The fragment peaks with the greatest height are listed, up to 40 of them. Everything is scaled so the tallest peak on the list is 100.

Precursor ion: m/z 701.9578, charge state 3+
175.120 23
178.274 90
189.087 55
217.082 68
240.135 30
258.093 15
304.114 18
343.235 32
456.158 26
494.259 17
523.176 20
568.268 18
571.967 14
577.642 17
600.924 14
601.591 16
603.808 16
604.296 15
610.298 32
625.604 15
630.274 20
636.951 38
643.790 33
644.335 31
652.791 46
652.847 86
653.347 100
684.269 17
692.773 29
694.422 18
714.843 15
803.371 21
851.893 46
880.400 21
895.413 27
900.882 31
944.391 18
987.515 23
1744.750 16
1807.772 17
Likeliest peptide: unassigned
Neutral mass: 2102.852 Da

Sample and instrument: The study's record names Saccharomyces cerevisiae and Homo sapiens. Experimental condition: extract: phosphopeptides (Fe(III)-IMAC enrichment). Instrument of acquisition: Orbitrap Fusion Lumos.